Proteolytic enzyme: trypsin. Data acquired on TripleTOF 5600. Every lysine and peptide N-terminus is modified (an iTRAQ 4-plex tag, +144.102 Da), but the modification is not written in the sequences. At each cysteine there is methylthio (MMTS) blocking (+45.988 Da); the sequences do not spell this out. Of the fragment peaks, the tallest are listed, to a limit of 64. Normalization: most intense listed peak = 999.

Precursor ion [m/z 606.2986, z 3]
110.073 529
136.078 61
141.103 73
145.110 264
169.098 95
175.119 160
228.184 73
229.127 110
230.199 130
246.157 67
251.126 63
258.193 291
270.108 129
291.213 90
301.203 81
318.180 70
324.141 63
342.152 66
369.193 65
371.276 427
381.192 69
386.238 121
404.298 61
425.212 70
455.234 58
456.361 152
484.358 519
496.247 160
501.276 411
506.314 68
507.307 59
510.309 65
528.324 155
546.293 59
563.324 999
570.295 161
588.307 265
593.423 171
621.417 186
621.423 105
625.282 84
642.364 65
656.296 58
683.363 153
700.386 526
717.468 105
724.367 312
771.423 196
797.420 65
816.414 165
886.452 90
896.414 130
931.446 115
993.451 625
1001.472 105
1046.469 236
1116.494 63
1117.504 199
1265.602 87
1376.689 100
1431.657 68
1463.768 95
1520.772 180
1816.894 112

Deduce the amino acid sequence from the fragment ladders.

For precursor m/z 606.2986 and charge 3+: neutral mass 1815.874 Da.

y ladder, starting at 19.018 for water plus a proton, read from the C-terminus:
y1 175.119: +156.101 = R
y2 246.157: +71.038 = A
y4 506.314: +260.157 = tentatively F + L/I, order unknown
y5 563.324: +57.010 = G
y6 700.386: +137.062 = H
y7 771.423: +71.037 = A
y8 886.452: +115.029 = D
y9 1001.472: +115.020 = D
y10 1116.494: +115.022 = D
Whole peptide (MH+) minus the last y ion: 700.39 = a gap, left open

b series, N-terminal residue first, counted from a proton (1.007):
b1 258.193: +257.186 = L/I with the terminal +144.10
b3 501.276: +243.083 = tentatively D + Q, or E + N, or G + W, order unknown
b4 588.307: +87.031 = S
b6 816.414: +228.107 = tentatively D + L/I, or E + V, or M + P, order unknown
b7 931.446: +115.032 = D
b8 1046.469: +115.023 = D
b9 1117.504: +71.035 = A

Across the two ladders, b 588.307 to the complement of y 1116.494: 113.09 = L/I

Sequence with mass gaps: L(243.083 Da)SLDDDAHG(260.157 Da)AR. L stands for leucine or isoleucine, which have the same mass.

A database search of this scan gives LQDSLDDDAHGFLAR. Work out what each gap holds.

243.083 Da is QD, whose residues add up to 243.086.
260.157 Da is FL, whose residues add up to 260.152.
The whole peptide comes to 1815.887 Da, against 1815.874 measured.

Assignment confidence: 99%
Ion assignments: y5 563.324 | H immonium 110.073 | y6 700.386 | b3 501.276 | b1 258.193 | b4 588.307 | tag ion 145.110 | b8 1046.469 | b9 1117.504 | y7 771.423 | b6 816.414 | b4-H2O 570.295 | y1 175.119 | y6-NH3 683.363 | a1 230.199 | b7 931.446 | precursor 1816.894 | y2-NH3 229.127 | y9 1001.472 | y8 886.452 | internal GFL 318.180 | y13 1431.657 | y4 506.314 | y2 246.157 | internal HGF 342.152 | y10 1116.494 | y5-NH3 546.293 | internal HGFL 455.234 | b11^2 656.296
Probably mixed in: LLLHPAIGPTKPGDVEASYR, charge 4, m/z 606.34; its peaks: b2 371.276 | y3 425.212 | b3 484.358 | y4 496.247 | b4 621.417 | y13 1520.772